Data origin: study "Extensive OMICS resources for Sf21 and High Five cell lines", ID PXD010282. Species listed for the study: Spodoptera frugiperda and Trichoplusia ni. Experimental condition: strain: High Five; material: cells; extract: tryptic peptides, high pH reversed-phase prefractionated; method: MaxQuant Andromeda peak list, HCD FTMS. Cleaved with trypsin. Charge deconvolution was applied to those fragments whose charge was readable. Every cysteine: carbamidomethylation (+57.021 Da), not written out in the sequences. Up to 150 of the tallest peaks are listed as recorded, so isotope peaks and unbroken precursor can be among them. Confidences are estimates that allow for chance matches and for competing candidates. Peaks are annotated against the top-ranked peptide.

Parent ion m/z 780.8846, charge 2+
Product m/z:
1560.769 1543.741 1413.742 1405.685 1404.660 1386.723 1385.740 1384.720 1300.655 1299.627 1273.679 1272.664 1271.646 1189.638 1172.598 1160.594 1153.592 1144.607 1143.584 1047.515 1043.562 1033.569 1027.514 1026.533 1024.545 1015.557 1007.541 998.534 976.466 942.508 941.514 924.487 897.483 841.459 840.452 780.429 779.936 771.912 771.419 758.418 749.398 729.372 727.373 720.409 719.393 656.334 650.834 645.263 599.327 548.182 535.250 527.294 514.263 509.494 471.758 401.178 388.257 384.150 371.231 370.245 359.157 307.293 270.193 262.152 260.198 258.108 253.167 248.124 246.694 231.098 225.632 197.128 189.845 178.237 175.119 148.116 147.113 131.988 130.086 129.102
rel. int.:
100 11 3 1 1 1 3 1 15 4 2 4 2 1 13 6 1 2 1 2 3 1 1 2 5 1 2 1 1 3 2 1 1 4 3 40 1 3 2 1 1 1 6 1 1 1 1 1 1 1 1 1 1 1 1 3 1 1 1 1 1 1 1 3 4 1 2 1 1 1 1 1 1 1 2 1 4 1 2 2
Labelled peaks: 175.12 -> y1, 262.15 -> y2, 384.15 -> b3-NH3, 401.18 -> b3, 514.26 -> b4, 535.25 -> y5, 656.33 -> b6, 897.48 -> b8, 976.47 -> y9, 998.53 -> a9, 1026.53 -> b9, 1047.52 -> y10, 1143.58 -> y11-NH3, 1160.59 -> y11, 1299.63 -> b12, 1404.66 -> y13, 1560.77 -> p
Best match: REDLAALQEGSESR, fairly high
Monoisotopic mass: 1559.7540 Da | Mass error: +0.4 ppm | Bond coverage: 9 of 13 | Neutral mass: 1559.755 Da | Order not shown by the fragments: E2-D3, L7-Q8, G10-E12